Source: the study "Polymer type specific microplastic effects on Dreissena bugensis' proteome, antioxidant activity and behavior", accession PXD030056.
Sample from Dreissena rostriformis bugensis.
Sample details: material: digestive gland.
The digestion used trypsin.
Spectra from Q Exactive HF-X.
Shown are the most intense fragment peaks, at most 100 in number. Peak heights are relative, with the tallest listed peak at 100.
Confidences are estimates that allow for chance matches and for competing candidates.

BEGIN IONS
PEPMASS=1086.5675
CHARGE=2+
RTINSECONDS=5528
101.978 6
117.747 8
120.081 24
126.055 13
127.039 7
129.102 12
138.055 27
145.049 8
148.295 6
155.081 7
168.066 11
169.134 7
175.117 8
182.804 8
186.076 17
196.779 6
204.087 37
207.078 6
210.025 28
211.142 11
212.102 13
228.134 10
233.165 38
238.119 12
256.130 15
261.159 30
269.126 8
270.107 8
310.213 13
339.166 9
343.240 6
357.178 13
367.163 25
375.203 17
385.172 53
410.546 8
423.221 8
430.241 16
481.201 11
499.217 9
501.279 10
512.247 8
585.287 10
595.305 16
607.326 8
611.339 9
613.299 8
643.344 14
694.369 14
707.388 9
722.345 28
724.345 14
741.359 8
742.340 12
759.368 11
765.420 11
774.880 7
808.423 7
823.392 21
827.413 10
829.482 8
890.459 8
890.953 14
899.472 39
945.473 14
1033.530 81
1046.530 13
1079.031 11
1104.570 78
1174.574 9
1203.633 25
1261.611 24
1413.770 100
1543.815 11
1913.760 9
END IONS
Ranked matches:
  FINPGTEPLVAPITHSSTYK (0.90)
Share of listed intensity explained: 59%
Precursor neutral mass: 2171.120 Da
Residues whose order the peaks leave open: F1-I2, P4-E7, P8-L9, P12-I13, S16-K20
Peaks accounted for:
120.081  Imm-F
129.102  y1-H2O
155.081  int(PG)
211.142  int(PL)
212.102  int(NP)
228.134  int(IN)
233.165  a2
238.119  int(PGT-H2O)
256.130  int(PGT)
261.159  b2
269.126  int(NPG)
310.213  int(PLV)
375.203  b3
385.172  int(PGTE)
512.247  b5-NH3
585.287  y5
595.305  int(PGTEPL)
613.299  b6-NH3
707.388  y13(2+)
722.345  y6
741.359  b7-H2O
742.340  b7-NH3
759.368  b7
823.392  y7
890.459  y17-H2O(2+)
890.953  y17-NH3(2+)
899.472  y17(2+)
1033.530  y9
1104.570  y10
1203.633  y11
1413.770  y13